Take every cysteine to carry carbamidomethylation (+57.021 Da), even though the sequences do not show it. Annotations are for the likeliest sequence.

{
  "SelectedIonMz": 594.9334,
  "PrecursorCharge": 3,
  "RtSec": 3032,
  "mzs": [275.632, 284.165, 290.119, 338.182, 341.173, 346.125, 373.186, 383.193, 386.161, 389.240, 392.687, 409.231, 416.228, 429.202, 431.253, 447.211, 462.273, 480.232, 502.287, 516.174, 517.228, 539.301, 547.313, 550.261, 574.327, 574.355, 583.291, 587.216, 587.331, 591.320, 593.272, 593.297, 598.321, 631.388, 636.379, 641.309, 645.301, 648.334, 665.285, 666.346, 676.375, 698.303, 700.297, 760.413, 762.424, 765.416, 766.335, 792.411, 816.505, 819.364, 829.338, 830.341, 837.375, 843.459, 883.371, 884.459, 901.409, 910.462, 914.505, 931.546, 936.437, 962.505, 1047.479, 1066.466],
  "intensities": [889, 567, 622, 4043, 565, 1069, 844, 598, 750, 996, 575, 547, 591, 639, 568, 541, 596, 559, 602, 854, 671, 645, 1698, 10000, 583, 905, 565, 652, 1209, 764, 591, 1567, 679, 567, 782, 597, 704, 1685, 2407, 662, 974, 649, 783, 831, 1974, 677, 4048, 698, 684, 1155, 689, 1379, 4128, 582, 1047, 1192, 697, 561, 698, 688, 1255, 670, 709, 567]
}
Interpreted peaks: 338.182 y2 +YR, 550.261 y4 +PD, 275.632 y4²⁺, 665.285 y5 +D, 766.335 y6 +T, 837.375 y7 +A, 936.437 y8 +V, 290.119 b3 +GMT, 819.364 y7-H2O, 1047.479 y9-H2O, 516.174 b5-H2O, 587.216 b6-H2O, 700.297 b7-H2O, 829.338 b8-H2O, 346.125 int. TED
Candidates:
1. GMTEDALEVATDPDYR (90%)
Chemical formula: C74H115N19O30S
Theoretical neutral mass: 1781.7778 Da
Error: +0.3 ppm
Bonds covered: 7 of 15
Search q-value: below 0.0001
Order not fixed by the main ion series: G1-T3, E4-E8, P13-D14, Y15-R16

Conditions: The origin of the sample is Arabidopsis thaliana. Conditions of this sample: extract: IgG bead affinity purification, in-gel tryptic digest. Protein cleavage by trypsin. Acquisition instrument: maXis.